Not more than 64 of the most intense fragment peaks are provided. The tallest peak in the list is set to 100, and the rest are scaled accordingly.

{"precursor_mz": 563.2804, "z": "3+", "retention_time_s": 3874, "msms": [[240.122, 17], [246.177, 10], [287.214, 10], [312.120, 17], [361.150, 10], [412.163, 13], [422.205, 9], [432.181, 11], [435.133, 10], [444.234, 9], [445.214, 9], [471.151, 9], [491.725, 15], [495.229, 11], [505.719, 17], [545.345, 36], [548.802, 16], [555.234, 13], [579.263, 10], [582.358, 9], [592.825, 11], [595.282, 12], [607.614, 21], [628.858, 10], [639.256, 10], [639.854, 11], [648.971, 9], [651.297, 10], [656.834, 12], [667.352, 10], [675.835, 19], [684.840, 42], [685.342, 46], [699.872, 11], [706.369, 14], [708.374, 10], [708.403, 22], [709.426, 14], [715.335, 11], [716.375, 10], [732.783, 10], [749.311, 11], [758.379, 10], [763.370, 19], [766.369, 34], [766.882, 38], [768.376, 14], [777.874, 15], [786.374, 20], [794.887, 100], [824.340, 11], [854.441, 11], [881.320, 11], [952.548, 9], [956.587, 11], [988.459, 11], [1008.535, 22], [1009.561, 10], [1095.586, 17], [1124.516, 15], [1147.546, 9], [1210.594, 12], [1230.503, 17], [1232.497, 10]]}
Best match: VGYGTDSGKDYWLVK - confident
Mass error: -3.5 ppm | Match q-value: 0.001 | Neutral mass: 1686.819 Da | Order not fixed by the main ion series: G4-T5, G8-D10, W12-L13, V14-K15
Identified fragments:
246.18: y2
545.35: y4
675.84: y12-H2O++
684.84: y12++
685.34: y12++ isotope
708.40: y5
766.37: y13++
786.37: y14-NH3++
794.89: y14++
1008.54: y8
1095.59: y9
1210.59: y10

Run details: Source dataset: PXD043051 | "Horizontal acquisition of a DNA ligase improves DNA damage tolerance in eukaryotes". The sample under study is from Adineta vaga. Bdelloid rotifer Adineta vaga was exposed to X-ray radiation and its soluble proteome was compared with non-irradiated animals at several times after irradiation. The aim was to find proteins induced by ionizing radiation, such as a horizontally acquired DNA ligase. Experimental condition: material: whole animal soluble protein extract. Cleaved with trypsin. What were the spectra measured on? timsTOF Pro.